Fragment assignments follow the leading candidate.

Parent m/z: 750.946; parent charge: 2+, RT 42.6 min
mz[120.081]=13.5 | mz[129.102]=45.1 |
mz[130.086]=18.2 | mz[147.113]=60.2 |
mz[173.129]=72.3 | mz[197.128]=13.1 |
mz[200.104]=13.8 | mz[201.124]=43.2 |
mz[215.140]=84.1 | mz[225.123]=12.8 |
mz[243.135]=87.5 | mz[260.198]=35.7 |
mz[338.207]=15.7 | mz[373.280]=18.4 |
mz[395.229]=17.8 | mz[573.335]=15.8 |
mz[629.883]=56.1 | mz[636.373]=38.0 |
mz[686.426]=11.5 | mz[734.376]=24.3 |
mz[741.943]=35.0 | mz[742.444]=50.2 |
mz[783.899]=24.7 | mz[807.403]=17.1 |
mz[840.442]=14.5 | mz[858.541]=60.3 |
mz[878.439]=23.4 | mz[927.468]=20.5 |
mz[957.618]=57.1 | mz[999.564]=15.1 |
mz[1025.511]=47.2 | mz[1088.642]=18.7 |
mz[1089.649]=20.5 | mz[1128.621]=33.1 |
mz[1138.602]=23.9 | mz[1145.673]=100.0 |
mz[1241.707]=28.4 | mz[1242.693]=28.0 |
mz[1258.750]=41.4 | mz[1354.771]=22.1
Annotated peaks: 147.11 [y1 +K] | 260.20 [y2 +L] | 373.28 [y3 +I] | 858.54 [y7] | 957.62 [y8 +V] | 1088.64 [y9 +M] | 1145.67 [y10 +G] | 573.34 [y10(2+)] | 1258.75 [y11 +L] | 629.88 [y11(2+)] | 686.43 [y12(2+) +L] | 243.14 [b2 +EL] | 1128.62 [b10] | 1241.71 [b11 +I] | 1354.77 [b12 +L] | 129.10 [y1-H2O] | 130.09 [y1-NH3] | 225.12 [b2-H2O] | 338.21 [b3-H2O] | 395.23 [b4-H2O] | 215.14 [a2] | 741.94 [precursor-H2O(2+)] | 742.44 [precursor-NH3(2+)] | 173.13 [int VT-CO] | 201.12 [int VT] | 1089.65 [y9 13C]
Best match: ELLGMVTLRDILK
Chance of being right: 99%
Alternative assignments: n/a
Monoisotopic mass: 1499.8745 Da
Intensity explained: 77%
Cleavages seen: 9 of 12
Precursor neutral mass: 1499.877 Da
Order taken from the database: T7-D10

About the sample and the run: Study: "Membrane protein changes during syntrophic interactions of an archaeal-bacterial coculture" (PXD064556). The study covers Nitratidesulfovibrio vulgaris str. Hildenborough and Methanococcus maripaludis S2. The sample: treatment: monoculture; material: whole cells; medium: CCMA medium, anaerobic, 37 °C; time: stationary phase. Proteins were digested with trypsin. Spectra from Orbitrap Exploris 480, fragmentation method HCD.